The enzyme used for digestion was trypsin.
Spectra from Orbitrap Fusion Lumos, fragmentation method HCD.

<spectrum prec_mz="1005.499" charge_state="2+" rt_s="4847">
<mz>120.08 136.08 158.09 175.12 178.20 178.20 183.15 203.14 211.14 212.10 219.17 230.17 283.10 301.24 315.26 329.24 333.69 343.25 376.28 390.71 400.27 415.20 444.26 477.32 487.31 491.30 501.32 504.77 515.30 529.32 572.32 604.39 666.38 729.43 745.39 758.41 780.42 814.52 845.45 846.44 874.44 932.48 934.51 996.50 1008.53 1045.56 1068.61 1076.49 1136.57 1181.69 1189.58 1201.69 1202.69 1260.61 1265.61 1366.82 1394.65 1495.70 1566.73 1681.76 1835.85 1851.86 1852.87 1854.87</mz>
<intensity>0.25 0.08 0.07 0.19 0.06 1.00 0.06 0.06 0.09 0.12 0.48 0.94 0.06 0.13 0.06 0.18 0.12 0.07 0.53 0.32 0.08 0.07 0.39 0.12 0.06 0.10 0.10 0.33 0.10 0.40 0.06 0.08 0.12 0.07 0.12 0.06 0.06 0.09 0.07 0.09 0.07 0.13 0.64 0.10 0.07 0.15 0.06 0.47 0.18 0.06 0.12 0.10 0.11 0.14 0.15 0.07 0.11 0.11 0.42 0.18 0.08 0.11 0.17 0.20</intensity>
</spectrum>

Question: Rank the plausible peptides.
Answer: [TMT6plex]-VDATEESDLAQQYGVR
ID confidence: 0.99
Lower-ranked matches: nothing close

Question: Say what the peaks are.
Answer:
y1	175.12
y8	934.51
y10	1136.57
y11	1265.61
y12	1394.65
y13	1495.70
y14	1566.73
y15	1681.76
b1	329.24
b2	444.26
b3	515.30
b5	745.39
b6	874.44
b8	1076.49
b9	1189.58
b10	1260.61
y1-NH3	158.09
a1	301.24
a3	487.31
precursor-H2O 2+	996.50
immonium Y	136.08
cleaved tag	230.17